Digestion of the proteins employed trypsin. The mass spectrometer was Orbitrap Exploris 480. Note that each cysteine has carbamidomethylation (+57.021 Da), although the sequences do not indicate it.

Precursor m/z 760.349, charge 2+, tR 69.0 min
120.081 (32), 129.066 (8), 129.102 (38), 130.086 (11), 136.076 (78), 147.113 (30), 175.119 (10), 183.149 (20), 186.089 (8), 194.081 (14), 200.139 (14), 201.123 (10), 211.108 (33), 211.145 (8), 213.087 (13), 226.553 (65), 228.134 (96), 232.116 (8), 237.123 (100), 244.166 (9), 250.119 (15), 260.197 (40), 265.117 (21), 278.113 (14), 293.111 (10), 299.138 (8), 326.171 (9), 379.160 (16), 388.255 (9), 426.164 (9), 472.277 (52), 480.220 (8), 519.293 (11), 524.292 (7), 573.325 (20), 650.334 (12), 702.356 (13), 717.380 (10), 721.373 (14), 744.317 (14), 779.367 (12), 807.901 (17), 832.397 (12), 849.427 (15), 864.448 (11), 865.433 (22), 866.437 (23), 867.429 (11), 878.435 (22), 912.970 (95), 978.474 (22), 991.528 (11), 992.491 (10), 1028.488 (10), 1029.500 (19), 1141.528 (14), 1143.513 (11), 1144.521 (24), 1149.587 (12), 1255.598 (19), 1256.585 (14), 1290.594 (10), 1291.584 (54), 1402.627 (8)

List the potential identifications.
TYNYEQAMMQLK
Confidence: 0.99
Competing matches: none found

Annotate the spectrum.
{"129.102": "y1-H2O", "130.086": "y1-NH3", "136.076": "immonium Y", "147.113": "y1", "237.123": "a2", "260.197": "y2", "265.117": "b2", "379.160": "b3", "388.255": "y3", "519.293": "y4", "650.334": "y5", "721.373": "y6", "832.397": "y7-NH3", "849.427": "y7", "978.474": "y8", "1141.528": "y9"}
Probably co-isolated: VQFDYYETPDLK/2 at m/z 759.36, with b2 228.134, y4 472.277, y5 573.325, y7 865.433, y8 1028.488, y9 1143.513, y10 1290.594